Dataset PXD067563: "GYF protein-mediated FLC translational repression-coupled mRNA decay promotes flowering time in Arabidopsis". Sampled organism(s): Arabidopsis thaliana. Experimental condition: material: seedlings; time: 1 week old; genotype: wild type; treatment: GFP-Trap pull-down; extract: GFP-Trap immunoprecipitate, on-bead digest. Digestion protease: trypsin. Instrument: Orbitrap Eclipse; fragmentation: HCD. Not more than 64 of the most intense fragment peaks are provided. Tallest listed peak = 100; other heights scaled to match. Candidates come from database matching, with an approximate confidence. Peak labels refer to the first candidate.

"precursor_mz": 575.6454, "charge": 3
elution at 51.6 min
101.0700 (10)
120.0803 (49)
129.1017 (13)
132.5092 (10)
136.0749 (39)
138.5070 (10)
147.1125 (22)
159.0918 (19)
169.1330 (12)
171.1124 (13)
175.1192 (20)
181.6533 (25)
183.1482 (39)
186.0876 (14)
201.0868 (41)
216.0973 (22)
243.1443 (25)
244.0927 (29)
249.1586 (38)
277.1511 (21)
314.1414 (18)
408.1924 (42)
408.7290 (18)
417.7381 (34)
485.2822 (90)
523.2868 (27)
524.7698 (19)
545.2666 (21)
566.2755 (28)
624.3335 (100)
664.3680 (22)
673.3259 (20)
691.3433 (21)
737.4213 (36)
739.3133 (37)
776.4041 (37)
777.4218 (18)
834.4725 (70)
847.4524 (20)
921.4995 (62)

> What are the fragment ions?
- 147.1125: y1 +K
- 523.2868: y4 +FQT
- 624.3335: y5 +T
- 737.4213: y6 +I
- 834.4725: y7 +P
- 417.7381: y7 2+
- 921.4995: y8 +S
- 277.1511: b2 +IY
- 691.3433: b6
- 129.1017: y1-H2O
- 408.7290: y7-H2O 2+
- 673.3259: b6-H2O
- 249.1586: a2
- 186.0876: internal QG
- 101.0700: immonium Q
- 120.0803: immonium F
- 136.0749: immonium Y

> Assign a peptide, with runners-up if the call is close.
IYQGQTISPITFQTK
Match probability: 0.99
Next best: none